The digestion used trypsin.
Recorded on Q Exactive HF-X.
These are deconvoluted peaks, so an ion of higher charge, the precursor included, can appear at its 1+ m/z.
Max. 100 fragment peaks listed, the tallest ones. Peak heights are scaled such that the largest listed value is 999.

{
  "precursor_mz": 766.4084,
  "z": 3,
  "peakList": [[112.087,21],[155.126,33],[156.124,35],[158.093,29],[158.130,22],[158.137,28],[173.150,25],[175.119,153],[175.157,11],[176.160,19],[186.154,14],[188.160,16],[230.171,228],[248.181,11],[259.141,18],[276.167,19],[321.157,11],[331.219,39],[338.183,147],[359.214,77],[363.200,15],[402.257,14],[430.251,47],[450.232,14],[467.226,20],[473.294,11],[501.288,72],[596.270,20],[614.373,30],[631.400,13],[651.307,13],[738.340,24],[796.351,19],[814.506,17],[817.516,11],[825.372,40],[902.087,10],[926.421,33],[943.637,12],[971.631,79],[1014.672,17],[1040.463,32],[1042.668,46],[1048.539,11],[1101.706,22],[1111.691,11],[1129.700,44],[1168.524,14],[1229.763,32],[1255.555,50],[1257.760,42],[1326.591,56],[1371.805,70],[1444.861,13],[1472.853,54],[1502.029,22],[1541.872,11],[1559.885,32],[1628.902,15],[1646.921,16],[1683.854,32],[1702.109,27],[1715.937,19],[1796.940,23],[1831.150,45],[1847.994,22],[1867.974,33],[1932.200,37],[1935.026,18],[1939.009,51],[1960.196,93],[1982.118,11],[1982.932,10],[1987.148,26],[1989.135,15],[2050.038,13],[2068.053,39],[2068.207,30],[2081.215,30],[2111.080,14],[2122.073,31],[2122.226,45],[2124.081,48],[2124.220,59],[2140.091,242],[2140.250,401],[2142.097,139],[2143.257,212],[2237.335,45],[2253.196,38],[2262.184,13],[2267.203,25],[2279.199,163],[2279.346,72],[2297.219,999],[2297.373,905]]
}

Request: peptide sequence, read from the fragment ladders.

The neutral mass is 2296.203 Da for the 3+ precursor at m/z 766.4084.

y ladder, read from the C-terminal end, beginning with water plus a proton (19.018):
y1 175.119: +156.101 = R
y2 276.167: +101.048 = T
y3 363.200: +87.033 = S
y4 450.232: +87.032 = S
y6 651.307: +201.075 = possibly N + S
y7 738.340: +87.033 = S
y8 825.372: +87.032 = S
y9 926.421: +101.049 = T
y10 1040.463: +114.042 = N
y11 1168.524: +128.061 = Q
y12 1255.555: +87.031 = S
y13 1326.591: +71.036 = A
y14 1683.854: +357.263 = K(+229.16)
y15 1796.940: +113.086 = L/I
y16 1867.974: +71.034 = A
y17 1939.009: +71.035 = A
The gap from the last y ion to the whole peptide (MH+) is 358.20, which corresponds to E with the terminal +229.16

From a start of one proton (1.007), the b ions read from the N-terminal end:
b1 359.214: +358.207 = E with the terminal +229.16
b2 430.251: +71.037 = A
b3 501.288: +71.037 = A
b4 614.373: +113.085 = L/I
b5 971.631: +357.258 = K(+229.16)
b6 1042.668: +71.037 = A
b7 1129.700: +87.032 = S
b8 1257.760: +128.060 = Q
b9 1371.805: +114.045 = N
b10 1472.853: +101.048 = T
b11 1559.885: +87.032 = S
b12 1646.921: +87.036 = S
b14 1847.994: +201.073 = possibly N + S
b15 1935.026: +87.032 = S
Taking water and the last b ion from MH+ leaves 344.17 = a gap, not read here

Reading, N- to C-terminus: (+229.16)-EAALK(+229.16)ASQNTSS[201.073]SSTR (unresolved stretches are given as masses). Leu and Ile weigh the same, so both are written L.

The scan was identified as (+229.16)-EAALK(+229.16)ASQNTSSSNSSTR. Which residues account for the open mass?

201.073 Da is SN, whose residues add up to 201.075.
The peptide's calculated mass is 2296.202 Da.

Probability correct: 0.99
Assigned peaks: {"112.087": "Imm-R-NH3", "158.093": "y1-NH3", "175.119": "y1", "230.171": "intact tag", "259.141": "y2-NH3", "276.167": "y2", "331.219": "a1", "359.214": "b1", "363.200": "y3", "402.257": "a2", "430.251": "b2", "450.232": "y4", "473.294": "a3", "501.288": "b3", "614.373": "b4", "651.307": "y6", "738.340": "y7", "825.372": "y8", "926.421": "y9", "943.637": "a5", "971.631": "b5", "1014.672": "a6", "1040.463": "y10", "1042.668": "b6", "1101.706": "a7", "1111.691": "b7-H2O", "1129.700": "b7", "1168.524": "y11", "1229.763": "a8", "1255.555": "y12", "1257.760": "b8", "1326.591": "y13", "1371.805": "b9", "1444.861": "a10", "1472.853": "b10", "1541.872": "b11-H2O", "1559.885": "b11", "1628.902": "b12-H2O", "1646.921": "b12", "1683.854": "y14", "1715.937": "b13-H2O", "1796.940": "y15", "1847.994": "b14", "1867.974": "y16", "1935.026": "b15", "1939.009": "y17", "2297.219": "p"}